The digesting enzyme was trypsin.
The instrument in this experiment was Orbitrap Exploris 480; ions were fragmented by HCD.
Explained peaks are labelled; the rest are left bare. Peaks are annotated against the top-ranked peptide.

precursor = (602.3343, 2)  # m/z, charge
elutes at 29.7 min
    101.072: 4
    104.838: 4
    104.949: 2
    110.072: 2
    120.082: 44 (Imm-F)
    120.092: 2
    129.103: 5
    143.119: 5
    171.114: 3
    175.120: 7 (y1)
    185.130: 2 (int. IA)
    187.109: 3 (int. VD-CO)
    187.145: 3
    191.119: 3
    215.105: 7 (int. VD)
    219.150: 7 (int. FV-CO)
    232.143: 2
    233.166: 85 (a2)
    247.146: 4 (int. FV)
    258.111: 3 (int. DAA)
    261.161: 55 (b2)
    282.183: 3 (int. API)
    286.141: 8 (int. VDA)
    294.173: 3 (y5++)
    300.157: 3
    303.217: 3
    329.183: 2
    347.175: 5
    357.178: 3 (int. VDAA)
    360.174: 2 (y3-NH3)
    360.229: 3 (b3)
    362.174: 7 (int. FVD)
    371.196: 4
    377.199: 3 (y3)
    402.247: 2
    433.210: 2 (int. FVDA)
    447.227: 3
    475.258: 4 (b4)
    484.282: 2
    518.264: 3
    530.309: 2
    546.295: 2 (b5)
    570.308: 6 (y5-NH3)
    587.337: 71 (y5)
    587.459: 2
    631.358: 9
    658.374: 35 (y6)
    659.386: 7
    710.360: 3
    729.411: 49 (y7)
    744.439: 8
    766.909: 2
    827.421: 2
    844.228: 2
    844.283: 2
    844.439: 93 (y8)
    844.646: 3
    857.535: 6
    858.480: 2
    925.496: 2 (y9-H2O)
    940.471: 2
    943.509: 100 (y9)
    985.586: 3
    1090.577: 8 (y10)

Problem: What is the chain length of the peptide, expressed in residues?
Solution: A total of 11 residues.

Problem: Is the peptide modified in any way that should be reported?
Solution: No reportable modification.

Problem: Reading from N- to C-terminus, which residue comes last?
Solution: R = arginine.

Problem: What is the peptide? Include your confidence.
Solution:
1. LFVDAAPIAMR	near certain
Looks chimeric with: AFQLLTQVAGR (2+), giving y2 232.143, b3 347.175, y4 402.247, y5 530.309, y6 631.358, y7 744.439, y9 985.586